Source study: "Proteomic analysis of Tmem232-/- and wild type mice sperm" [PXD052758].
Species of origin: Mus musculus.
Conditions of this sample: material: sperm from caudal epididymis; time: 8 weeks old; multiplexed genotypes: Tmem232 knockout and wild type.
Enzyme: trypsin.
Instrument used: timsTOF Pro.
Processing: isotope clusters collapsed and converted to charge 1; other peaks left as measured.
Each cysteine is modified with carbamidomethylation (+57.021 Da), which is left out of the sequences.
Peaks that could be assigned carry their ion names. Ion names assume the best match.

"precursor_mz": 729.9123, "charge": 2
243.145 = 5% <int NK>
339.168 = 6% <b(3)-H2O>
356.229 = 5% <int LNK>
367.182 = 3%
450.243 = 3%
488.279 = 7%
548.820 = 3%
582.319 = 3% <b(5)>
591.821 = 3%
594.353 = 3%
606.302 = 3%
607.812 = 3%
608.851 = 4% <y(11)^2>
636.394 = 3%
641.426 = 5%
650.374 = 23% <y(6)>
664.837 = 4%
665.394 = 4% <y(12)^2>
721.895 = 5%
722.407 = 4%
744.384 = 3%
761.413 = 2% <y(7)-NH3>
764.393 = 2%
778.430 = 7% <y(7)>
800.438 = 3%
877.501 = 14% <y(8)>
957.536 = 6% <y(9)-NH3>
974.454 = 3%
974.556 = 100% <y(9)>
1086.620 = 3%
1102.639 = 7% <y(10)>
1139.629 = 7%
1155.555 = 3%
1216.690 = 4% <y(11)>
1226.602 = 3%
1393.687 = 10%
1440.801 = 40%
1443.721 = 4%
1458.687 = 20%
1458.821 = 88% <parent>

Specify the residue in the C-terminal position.
Arginine, written R.

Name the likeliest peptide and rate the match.
  ELNKPVQGPLAHR (0.99)

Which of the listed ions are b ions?
b5.

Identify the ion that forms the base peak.
m/z 974.556 = y(9); the last 9 residues (PVQGPLAHR), charge 1+.

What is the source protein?
von Willebrand factor A domain-containing protein 5A (Vwa5a, Q99KC8), residues 594 to 606.

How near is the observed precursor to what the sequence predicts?
The calculated m/z equals 729.9124; accordingly, the error equals -0.2 ppm.